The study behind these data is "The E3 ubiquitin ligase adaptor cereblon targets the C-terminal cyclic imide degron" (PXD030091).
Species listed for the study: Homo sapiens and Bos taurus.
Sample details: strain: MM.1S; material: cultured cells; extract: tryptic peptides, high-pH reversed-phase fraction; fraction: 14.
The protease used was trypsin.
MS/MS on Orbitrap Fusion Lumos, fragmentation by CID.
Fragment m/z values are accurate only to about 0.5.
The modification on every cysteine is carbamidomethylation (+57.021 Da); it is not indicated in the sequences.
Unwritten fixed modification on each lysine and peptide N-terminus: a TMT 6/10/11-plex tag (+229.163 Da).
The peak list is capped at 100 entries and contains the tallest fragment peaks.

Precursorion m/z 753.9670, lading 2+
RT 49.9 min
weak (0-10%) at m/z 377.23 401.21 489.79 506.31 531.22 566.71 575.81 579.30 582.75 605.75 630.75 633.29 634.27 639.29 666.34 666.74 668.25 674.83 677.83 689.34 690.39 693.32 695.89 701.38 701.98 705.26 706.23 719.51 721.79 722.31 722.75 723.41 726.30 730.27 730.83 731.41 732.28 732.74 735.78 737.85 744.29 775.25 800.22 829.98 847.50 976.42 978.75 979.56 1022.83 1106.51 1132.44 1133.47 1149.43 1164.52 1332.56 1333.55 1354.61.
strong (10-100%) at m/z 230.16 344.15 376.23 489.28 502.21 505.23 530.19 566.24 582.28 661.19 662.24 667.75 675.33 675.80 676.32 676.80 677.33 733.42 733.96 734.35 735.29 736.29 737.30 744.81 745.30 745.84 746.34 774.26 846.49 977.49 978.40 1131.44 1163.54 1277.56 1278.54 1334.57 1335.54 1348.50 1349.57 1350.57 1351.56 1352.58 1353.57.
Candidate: NGEMIKK
Chance of being right: 99%
Monoisotopic mass: 1505.9208 Da; Explained intensity: 33%; Cleavages seen: 6 of 6; Order taken from the database: none
Explained peaks:
344.15  b1
376.23  y1
377.23  y1 isotope
401.21  b2
489.28  y4²⁺
502.21  a3
530.19  b3
531.22  b3 isotope
566.24  b6²⁺
582.28  y6²⁺
633.29  a4
661.19  b4
662.24  b4 isotope
733.42  y2
745.30  p-H2O²⁺
745.84  p-NH3²⁺
774.26  b5
775.25  b5 isotope
846.49  y3
847.50  y3 isotope
977.49  y4
978.40  y4 isotope
1106.51  y5
1131.44  b6
1132.44  b6 isotope
1163.54  y6
1164.52  y6 isotope